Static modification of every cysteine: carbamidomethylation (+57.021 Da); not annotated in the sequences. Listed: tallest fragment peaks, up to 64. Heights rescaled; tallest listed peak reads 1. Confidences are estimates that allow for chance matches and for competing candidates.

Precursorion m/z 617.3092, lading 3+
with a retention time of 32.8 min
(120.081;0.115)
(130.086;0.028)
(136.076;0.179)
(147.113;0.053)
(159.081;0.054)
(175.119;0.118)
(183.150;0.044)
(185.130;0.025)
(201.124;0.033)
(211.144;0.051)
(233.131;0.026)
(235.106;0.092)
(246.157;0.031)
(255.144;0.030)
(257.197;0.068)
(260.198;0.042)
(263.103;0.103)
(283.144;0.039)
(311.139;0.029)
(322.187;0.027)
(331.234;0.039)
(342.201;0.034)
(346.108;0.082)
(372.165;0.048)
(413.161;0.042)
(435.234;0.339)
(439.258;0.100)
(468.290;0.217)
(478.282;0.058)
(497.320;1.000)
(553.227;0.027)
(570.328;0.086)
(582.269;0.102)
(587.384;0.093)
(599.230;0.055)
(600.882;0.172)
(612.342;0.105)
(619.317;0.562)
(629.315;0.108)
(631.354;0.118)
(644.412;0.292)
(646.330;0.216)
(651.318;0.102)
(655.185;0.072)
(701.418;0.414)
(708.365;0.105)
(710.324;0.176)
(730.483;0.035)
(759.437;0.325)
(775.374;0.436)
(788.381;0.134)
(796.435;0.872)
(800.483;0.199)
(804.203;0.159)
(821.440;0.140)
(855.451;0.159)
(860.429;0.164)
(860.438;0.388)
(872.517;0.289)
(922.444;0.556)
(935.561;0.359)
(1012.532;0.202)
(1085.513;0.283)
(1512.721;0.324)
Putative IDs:
* KISATSIYFEQM(ox)PYR (confidence 90%)
Modified residues: oxidation on M12
Chemical formula: C84H128N20O25S
Intensity explained: 28%
Backbone bonds with an ion: 6 of 14
Protein: Serine hydroxymethyltransferase (shmt, Q8W4V3)
Protein positions: 194-208
Precursor neutral mass: 1848.906 Da
Annotated peaks: Imm-F = 120.081, Imm-Y = 136.076, y1 = 175.119, y3 = 435.234, b6-H2O = 570.328, y4 = 582.269, y5-CH4SO = 646.330, b7 = 701.418, y5 = 710.324, y6-CH4SO = 775.374, y7-CH4SO = 922.444, b13 = 1512.721

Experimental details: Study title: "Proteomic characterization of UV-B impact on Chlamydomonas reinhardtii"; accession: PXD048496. Material from Chlamydomonas reinhardtii was analysed. Sample conditions: material: cells, membrane-enriched pellet; treatment: UV-B; time: 16 h; medium: High Salt Medium. Protease used: trypsin. Which instrument? Q Exactive HF.